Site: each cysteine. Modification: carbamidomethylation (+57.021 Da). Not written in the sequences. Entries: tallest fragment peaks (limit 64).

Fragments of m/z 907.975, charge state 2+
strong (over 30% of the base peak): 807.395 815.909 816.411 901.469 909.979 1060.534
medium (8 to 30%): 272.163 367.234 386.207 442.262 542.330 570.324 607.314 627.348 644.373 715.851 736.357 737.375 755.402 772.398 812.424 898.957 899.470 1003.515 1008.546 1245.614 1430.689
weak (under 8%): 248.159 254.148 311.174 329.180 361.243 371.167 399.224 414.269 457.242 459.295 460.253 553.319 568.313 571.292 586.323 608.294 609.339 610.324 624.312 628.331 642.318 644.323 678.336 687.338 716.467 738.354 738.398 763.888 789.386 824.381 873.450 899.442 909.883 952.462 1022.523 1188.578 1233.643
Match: AISLGQGQGPVAEDMITK (99%)
Mods: none; Theoretical neutral mass: 1813.9244 Da; Order not fixed by the main ion series: A1-I2, P10-V11, D14-M15, T17-K18
Peak identities:
- 248.159: y2
- 361.243: y3
- 607.314: y5
- 736.357: y6
- 807.395: y7
- 1003.515: y9
- 1060.534: y10
- 1188.578: y11
- 1245.614: y12
- 687.338: y13++
- 1430.689: y14
- 715.851: y14++
- 772.398: y15++
- 815.909: y16++
- 272.163: b3
- 442.262: b5
- 570.324: b6
- 627.348: b7
- 755.402: b8
- 812.424: b9
- 1008.546: b11
- 789.386: y7-H2O
- 678.336: y13-H2O++
- 763.888: y15-NH3++
- 254.148: b3-H2O
- 367.234: b4-H2O
- 609.339: b7-H2O
- 610.324: b7-NH3
- 414.269: a5
- 542.330: a6
- 898.957: precursor-H2O++
- 899.470: precursor-NH3++
- 371.167: internal-GQGQ
- 816.411: y16++ 13C

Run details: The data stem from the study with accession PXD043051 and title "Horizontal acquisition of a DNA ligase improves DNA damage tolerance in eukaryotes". organism=Adineta vaga. Recorded for this sample: material: whole animal soluble protein extract. Digestion enzyme: trypsin. Acquired on timsTOF Pro.